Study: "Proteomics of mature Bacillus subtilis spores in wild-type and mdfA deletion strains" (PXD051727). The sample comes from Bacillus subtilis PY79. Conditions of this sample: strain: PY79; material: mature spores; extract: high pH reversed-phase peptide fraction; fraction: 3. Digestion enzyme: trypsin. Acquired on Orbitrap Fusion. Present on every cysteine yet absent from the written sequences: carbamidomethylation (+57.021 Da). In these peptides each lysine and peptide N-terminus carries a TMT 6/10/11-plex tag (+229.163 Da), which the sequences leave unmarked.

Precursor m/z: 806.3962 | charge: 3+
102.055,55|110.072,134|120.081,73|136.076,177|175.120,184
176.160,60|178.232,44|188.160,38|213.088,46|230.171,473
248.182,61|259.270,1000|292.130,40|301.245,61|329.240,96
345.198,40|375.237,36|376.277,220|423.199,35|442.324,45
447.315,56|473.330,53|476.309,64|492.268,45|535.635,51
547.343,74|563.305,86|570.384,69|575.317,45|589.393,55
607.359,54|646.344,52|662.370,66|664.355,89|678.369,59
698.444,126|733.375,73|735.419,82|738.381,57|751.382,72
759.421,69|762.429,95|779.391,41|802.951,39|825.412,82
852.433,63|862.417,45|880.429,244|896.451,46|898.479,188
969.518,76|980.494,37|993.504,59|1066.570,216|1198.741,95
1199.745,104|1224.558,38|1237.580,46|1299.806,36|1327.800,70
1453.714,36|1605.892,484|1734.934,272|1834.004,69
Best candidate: DFATSELEDNPAYQYAVVR 0.99
Modified residues: only the fixed ones
Molecular formula: C105[13C]4H162N25[15N]O36
Theoretical neutral mass: 2416.1750 Da
Mass error: -3.4 ppm
Share of listed intensity explained: 37%
Backbone bonds with an ion: 14 of 18
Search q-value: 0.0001
From protein: Glucose-6-phosphate isomerase (pgi, P80860)
Organism: Bacillus subtilis
Neutral mass: 2416.167 Da
Fragment matches: {"imm E": 102.06, "imm F": 120.08, "imm Y": 136.08, "y1": 175.12, "tag ion": 230.17, "b1": 345.20, "b2": 492.27, "b3": 563.31, "y5": 607.36, "b4-H2O": 646.34, "b4": 664.36, "b5-H2O": 733.38, "y6": 735.42, "b5": 751.38, "a6": 852.43, "b6-H2O": 862.42, "b6": 880.43, "y7": 898.48, "y8": 969.52, "b7": 993.50, "y9": 1066.57, "b9": 1237.58}
Likely co-fragmented peptide: VFIHKDQYDEVVDEM[+15.9949]ASYAESLR, 4+, precursor 805.41. Ions: y3 375.24, b2 476.31, y5 575.32, b3 589.39, y6 738.38, y7 825.41, y8 896.45, b6 1198.74